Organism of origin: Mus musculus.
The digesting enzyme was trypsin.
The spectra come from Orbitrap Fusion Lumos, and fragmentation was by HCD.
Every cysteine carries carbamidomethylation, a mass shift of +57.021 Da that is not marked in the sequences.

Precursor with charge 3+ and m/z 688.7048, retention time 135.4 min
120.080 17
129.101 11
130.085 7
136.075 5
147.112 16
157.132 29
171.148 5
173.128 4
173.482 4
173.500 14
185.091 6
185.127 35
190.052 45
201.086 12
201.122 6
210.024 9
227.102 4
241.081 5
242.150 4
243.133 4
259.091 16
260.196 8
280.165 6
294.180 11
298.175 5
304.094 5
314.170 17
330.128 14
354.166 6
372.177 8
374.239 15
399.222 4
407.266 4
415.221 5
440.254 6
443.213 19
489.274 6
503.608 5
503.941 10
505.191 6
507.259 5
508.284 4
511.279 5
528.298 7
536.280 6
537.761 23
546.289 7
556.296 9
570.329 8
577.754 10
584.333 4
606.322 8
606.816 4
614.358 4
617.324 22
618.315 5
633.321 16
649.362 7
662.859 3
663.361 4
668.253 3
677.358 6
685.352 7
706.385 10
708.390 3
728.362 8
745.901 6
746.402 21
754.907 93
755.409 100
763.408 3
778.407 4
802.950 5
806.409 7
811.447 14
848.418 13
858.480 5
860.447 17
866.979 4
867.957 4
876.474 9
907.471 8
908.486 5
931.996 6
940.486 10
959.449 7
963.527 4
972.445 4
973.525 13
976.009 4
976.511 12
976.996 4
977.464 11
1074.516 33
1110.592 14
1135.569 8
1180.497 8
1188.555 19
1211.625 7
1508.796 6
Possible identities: {"LAEELPSLTHLNLSGN[+0.9840]NLK": "probable, 95%"}
Formula: C90H150N24O31
Calculated mass: 2063.0899 Da
Precursor error: +1.3 ppm
Matched intensity: 55%
Organism: Mus musculus
Order taken from the database: none
Peak assignments: y1 (147.112) | y2 (260.196) | y3 (374.239) | y4 (489.274) | y5 (546.289) | y6 (633.321) | y7 (746.402) | y8 (860.447) | y9 (973.525) | y10 (1110.592) | y11 (1211.625) | y11^2+ (606.322) | y12^2+ (662.859) | y13^2+ (706.385) | y14 (1508.796) | y14^2+ (754.907) | y15^2+ (811.447) | y17^2+ (940.486) | y18^2+ (976.009) | b2 (185.127) | b3 (314.170) | b4 (443.213) | b5 (556.296) | y1-H2O (129.101) | y1-NH3 (130.085) | y14-H2O^2+ (745.901) | y15-NH3^2+ (802.950) | y16-H2O^2+ (866.979) | y17-NH3^2+ (931.996) | a2 (157.132) | a4 (415.221) | a5 (528.298) | int. LPS-H2O (280.165) | int. LPS (298.175) | int. AEE (330.128) | int. EEL-H2O (354.166) | int. EEL (372.177) | int. PSLT (399.222) | int. PSLTH (536.280) | int. PSLTHL (649.362) | y12^2+ 13C (663.361) | y14^2+ 13C (755.409)